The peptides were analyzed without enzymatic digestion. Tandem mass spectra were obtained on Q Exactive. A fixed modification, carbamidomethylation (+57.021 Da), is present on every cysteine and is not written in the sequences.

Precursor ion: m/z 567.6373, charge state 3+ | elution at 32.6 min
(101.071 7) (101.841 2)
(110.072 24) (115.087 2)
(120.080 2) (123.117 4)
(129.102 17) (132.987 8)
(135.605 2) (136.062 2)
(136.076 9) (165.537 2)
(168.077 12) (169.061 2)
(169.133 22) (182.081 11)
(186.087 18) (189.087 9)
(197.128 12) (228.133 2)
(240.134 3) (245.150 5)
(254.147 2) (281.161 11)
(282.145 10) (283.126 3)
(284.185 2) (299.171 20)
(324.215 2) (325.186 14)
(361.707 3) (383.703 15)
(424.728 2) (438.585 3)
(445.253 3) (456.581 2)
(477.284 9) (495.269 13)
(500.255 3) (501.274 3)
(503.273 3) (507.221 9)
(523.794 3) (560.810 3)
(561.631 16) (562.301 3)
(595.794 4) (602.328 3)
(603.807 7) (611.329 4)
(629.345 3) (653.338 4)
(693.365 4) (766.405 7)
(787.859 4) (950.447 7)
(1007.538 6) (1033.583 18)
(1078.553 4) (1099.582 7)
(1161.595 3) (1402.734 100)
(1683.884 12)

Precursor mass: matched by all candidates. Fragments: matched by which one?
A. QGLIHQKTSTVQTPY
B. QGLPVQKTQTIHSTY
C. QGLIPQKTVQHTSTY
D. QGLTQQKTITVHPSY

QGLPVQKTQTIHSTY, option B.

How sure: 99%
Annotation: y_1 +Y (182.081), y_2 +T (283.126), y_4 +HS (507.221), y_8 (950.447), y_9 +K (1078.553), y_10^2+ +Q (603.807), y_11^2+ +V (653.338), y_12 +P (1402.734), b_2 +QG (186.087), b_3 +L (299.171), y_12-NH3^2+ (693.365), b_2-H2O (168.077), b_2-NH3 (169.061), b_3-H2O (281.161), b_3-NH3 (282.145), b_5-H2O (477.284), a_1 (101.071), precursor-H2O^3+ (561.631), int PV-CO (169.133), int ST (189.087), int PV (197.128), int VQ (228.133), int PVQ (325.186), immonium H (110.072), immonium Y (136.076)